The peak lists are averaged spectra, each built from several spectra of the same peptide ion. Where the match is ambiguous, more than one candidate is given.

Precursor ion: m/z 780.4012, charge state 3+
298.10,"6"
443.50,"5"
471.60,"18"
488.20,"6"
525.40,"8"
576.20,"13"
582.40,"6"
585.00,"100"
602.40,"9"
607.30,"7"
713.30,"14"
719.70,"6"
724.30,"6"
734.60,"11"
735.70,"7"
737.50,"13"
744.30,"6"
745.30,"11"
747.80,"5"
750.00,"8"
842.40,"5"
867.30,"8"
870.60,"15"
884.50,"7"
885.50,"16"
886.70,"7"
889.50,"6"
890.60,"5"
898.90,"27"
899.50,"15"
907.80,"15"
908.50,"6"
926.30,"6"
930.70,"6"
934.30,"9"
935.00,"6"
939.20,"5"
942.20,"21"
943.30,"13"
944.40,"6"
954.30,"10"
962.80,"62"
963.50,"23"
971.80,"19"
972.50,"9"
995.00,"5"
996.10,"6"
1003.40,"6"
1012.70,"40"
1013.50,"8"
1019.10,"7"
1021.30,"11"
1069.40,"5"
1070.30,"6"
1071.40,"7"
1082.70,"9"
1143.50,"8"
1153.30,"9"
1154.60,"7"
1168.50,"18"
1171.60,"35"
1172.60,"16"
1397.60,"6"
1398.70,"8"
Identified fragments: y4 (488.20); y5 +N (602.40); y7 +PW (885.50); y8 +G (942.20); y8++ (471.60); y9 +E (1071.40); y10 +P (1168.50); y10++ (585.00); y13++ +FGT (737.50); y17++ (907.80); y19++ +GA (971.80); y20++ +V (1021.30); b3 +IAI (298.10); b6 +VGA (525.40); b7 +G (582.40); b13 (1171.60); b15 +PE (1397.60); b21++ (1019.10); y7-H2O (867.30); y16-H2O++ (870.60); y17-H2O++ (898.90); y19-H2O++ (962.80); y20-H2O++ (1012.70); b13-NH3 (1154.60); y8 isotope (943.30); b13 isotope (1172.60)
Interpretation: IAIVGAGGINFGTPEGPWNNAQR
Est. probability: 0.99
Mods: none | Cleavages seen: 12 of 22 | Protein: Uncharacterized protein C12C2.04 (SPBC12C2.04, Q09745) | Location: 16-38 | Order not fixed by the main ion series: I1-I3, G5-A6, G8-N10, F11-T13, P17-W18, N20-A21, Q22-R23

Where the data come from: Sample origin: Schizosaccharomyces pombe. Fragmented using CID. Fragment m/z values are accurate only to about 0.5.